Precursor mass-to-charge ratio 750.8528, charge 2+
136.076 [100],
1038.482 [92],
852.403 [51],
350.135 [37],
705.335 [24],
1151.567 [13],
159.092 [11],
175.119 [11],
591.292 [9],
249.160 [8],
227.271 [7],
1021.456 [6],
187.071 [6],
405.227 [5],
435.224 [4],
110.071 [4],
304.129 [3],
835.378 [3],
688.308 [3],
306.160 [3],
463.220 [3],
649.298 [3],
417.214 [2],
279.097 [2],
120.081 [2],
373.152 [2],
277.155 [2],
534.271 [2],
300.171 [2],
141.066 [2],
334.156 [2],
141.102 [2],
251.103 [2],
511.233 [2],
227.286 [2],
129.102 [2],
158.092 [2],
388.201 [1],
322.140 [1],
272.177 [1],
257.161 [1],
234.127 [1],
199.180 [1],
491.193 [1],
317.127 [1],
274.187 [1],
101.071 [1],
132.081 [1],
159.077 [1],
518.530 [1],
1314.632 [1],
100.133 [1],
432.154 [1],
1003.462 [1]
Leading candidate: ADYIWFNGEMVR
How sure: 99%
PTMs: none | Molecular formula: C69H97N17O19S | Matched intensity: 92% | Precursor neutral mass: 1499.691 Da | Residues the ladder does not order: A1-D2
Fragment ions: immonium Y at 136.076; y8 at 1038.482; y7 at 852.403; b3 at 350.135; y6 at 705.335; y9 at 1151.567; immonium W at 159.092; y1 at 175.119; y5 at 591.292; int YI-CO at 249.160; y8-NH3 at 1021.456; b2 at 187.071; y3 at 405.227; a4 at 435.224; y7-NH3 at 835.378; y6-NH3 at 688.308; int WF-CO at 306.160; b4 at 463.220; b5 at 649.298; int DY at 279.097; immonium F at 120.081; int YI at 277.155; y4 at 534.271; int IW at 300.171; int WF at 334.156; int DY-CO at 251.103; y8-NH3^2 at 511.233; y1-NH3 at 158.092; y3-NH3 at 388.201; a3 at 322.140; int IW-CO at 272.177; y2-NH3 at 257.161; y2 at 274.187; a2 at 159.077; y10 at 1314.632; int NGEM at 432.154

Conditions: Protease: trypsin. Which fragmentation method? HCD.